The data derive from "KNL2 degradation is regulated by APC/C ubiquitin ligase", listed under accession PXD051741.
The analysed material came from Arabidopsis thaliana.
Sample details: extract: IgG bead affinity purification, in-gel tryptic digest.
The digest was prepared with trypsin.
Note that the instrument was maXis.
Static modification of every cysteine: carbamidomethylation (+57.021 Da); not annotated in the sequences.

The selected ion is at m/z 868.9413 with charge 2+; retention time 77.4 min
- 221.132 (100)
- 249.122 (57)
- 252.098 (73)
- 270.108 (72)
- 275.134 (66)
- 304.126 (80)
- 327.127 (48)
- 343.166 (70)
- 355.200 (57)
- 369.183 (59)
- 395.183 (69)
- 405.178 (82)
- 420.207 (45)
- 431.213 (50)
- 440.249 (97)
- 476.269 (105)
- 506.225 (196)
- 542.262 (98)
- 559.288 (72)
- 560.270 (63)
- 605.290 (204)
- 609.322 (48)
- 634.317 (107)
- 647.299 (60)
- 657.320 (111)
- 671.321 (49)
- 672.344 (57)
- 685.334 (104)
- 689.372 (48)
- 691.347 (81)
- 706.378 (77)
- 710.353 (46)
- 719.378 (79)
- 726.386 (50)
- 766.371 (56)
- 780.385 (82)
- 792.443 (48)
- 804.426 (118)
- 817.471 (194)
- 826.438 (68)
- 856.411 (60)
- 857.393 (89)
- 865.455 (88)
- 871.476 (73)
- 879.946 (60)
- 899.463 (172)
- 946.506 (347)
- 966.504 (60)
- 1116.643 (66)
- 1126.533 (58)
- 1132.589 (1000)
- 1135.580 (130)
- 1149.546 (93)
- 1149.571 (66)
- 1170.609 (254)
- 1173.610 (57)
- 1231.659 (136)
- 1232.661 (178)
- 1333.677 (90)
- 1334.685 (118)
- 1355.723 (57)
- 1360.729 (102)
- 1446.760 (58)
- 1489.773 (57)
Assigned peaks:
476.269: y4
817.471: y7
946.506: y8
1132.589: y9
1231.659: y10
249.122: b2
506.225: b4
605.290: b5
221.132: a2
405.178: internal-FEQ
1232.661: y10 isotope
Best hit: TFEQVWEEIVTDIK
Match confidence: strong
Other possibilities: none
PTMs: none | Molecular formula: C80H121N17O26 | Calculated mass: 1735.8669 Da | Matched intensity: 39% | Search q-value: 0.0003 | Precursor neutral mass: 1735.868 Da | Residues whose order the peaks leave open: T1-F2, E3-Q4, E8-V10, T11-K14